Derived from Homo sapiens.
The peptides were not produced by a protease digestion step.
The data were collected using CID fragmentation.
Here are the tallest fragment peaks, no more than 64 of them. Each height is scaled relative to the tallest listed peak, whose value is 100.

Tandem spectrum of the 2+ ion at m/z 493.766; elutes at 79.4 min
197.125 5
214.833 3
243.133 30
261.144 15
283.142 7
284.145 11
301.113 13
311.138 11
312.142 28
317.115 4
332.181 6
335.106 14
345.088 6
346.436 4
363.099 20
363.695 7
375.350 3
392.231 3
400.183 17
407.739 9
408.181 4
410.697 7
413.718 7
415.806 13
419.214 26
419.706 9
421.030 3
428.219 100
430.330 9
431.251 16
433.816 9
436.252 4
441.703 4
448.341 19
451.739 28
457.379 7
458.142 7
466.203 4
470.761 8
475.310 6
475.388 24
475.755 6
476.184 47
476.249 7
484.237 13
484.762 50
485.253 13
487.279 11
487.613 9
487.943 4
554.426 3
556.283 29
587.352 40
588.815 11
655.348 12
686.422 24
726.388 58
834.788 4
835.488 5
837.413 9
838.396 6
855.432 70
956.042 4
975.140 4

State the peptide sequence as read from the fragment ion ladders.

The neutral mass of the precursor (m/z 493.766, 2+) is 985.517 Da.

For the y series, read from the C-terminus and start from water plus a proton (19.018):
y2 261.144: +242.126 = possibly E + L/I, or K + N
y3 332.181: +71.037 = A
y4 431.251: +99.070 = V
y5 587.352: +156.101 = R
y6 686.422: +99.070 = V
MH+ minus the last y ion: 300.10 = possibly H + Y, or N + W

Here is the b series, read from the N-terminus and starting from a proton (1.007):
b(n) 301.113: +300.106 = possibly H + Y, or N + W
b(n) 400.183: +99.070 = V
b(n) 556.283: +156.100 = R
b(n) 655.348: +99.065 = V
b(n) 726.388: +71.040 = A
b(n) 855.432: +129.044 = E
Remaining mass between the last b ion and MH+ - H2O: 113.08 = L/I

Combined: [gap 300.106]VRVAEL. These steps give only the mass of each gap. I and L are not distinguished.

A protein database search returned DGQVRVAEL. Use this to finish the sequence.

300.106: DGQ, 300.107 by calculation
The peptide's calculated mass is 985.519 Da.

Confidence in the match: almost certain
Annotation:
mz,ion
243.13,y2-H2O+
261.14,y2+
301.11,b3+
332.18,y3+
363.70,b7++
400.18,b4+
407.74,y7++
419.21,b8-H2O++
419.71,b8-NH3++
428.22,b8++
431.25,y4+
436.25,y8++
484.76,precursor-H2O++
485.25,precursor-NH3++
556.28,b5+
587.35,y5+
655.35,b6+
686.42,y6+
726.39,b7+
837.41,b8-H2O+
838.40,b8-NH3+
855.43,b8+